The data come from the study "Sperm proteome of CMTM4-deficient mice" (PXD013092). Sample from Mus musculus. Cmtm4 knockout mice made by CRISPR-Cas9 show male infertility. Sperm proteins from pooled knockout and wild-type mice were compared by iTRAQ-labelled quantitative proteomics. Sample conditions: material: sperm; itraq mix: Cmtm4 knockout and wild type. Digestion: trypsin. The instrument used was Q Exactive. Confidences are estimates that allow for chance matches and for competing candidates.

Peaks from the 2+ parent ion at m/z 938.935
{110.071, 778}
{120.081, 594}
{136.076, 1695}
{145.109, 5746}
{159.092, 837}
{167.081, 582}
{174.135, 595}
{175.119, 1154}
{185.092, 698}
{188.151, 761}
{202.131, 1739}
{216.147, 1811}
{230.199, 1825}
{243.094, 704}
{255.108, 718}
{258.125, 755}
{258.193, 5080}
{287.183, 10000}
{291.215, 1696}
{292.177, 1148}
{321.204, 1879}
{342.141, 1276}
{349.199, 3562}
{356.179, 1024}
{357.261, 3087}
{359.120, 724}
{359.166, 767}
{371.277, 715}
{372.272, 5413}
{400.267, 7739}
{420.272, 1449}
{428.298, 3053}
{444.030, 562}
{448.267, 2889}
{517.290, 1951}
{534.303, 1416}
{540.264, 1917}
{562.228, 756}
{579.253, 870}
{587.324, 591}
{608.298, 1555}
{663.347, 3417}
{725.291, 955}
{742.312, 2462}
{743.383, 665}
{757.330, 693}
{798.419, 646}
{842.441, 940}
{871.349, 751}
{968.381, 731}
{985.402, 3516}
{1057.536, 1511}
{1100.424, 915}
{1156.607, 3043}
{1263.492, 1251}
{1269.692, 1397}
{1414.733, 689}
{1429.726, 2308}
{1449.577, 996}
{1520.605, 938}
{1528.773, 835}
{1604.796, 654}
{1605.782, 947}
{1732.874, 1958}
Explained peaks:
175.12,y(1) +R
359.17,y(3) +SN[Ammonia-loss]
579.25,y(5) +GY
742.31,y(6) +Y
871.35,y(7) +E
985.40,y(8) +N
1100.42,y(9) +D
1263.49,y(10) +Y
1449.58,y(11) +W
725.29,y(11) 2+
1520.61,y(12) +A
258.19,b(1) +[iTRAQ4plex]-L
357.26,b(2) +V
428.30,b(3) +A
255.11,y(2)-NH3
342.14,y(3)-NH3
562.23,y(5)-NH3
968.38,y(8)-NH3
230.20,a(1)
359.12,int(DNE)
136.08,immonium Y
159.09,immonium W
145.11,whole tag
Peptide matches:
1. [iTRAQ4plex]-LVAWYDNEYGYSN[Ammonia-loss]R: 75%
Measured neutral mass: 1875.855 Da